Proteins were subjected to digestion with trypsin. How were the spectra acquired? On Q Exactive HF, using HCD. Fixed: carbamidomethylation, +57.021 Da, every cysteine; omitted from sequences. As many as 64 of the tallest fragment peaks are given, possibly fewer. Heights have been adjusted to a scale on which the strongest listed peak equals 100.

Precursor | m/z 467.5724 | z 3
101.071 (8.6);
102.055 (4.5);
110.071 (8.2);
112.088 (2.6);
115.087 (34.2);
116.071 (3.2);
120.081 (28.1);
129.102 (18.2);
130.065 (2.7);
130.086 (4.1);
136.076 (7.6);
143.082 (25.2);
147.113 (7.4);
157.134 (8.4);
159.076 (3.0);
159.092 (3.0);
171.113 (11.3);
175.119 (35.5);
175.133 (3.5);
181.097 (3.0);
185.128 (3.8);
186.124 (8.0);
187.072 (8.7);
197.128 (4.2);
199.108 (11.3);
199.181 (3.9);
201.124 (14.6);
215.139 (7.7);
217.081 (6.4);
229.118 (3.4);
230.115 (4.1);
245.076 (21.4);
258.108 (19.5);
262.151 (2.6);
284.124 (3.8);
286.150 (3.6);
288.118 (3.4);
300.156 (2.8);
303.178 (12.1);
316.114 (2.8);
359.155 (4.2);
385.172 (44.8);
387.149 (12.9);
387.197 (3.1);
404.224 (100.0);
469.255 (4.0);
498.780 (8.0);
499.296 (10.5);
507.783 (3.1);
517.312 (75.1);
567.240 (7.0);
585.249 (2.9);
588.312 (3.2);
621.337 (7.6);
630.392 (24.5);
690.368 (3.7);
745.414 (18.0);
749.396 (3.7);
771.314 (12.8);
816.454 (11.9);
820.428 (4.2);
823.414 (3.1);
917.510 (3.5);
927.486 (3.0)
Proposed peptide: AADEPTADLLTQR (confidence 99%)
Mods: none
Formula: C58H97N17O23
Theoretical neutral mass: 1399.6943 Da
Mass error: +0.7 ppm
Matched intensity: 80%
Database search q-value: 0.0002
Fragment ions:
* 101.07 = immonium Q
* 102.06 = immonium E
* 112.09 = immonium R-NH3
* 115.09 = a2
* 143.08 = b2
* 159.08 = internal AD-CO
* 171.11 = internal PT-CO
* 175.12 = y1
* 181.10 = internal PT-H2O
* 187.07 = internal AD
* 197.13 = internal LT-H2O
* 199.11 = internal PT
* 201.12 = internal DL-CO
* 215.14 = internal LT
* 217.08 = internal DE-CO
* 229.12 = internal DL
* 230.12 = a3
* 245.08 = internal DE
* 258.11 = b3
* 286.15 = y2-NH3
* 288.12 = internal TAD
* 300.16 = internal ADL
* 303.18 = y2
* 316.11 = internal ADE
* 359.16 = a4
* 385.17 = internal PTAD
* 387.15 = b4
* 387.20 = y3-NH3
* 404.22 = y3
* 498.78 = y9-H2O 2+
* 499.30 = y4-H2O
* 507.78 = y9 2+
* 517.31 = y4
* 567.24 = b6-H2O
* 585.25 = b6
* 630.39 = y5
* 745.41 = y6
* 771.31 = b8
* 816.45 = y7
* 917.51 = y8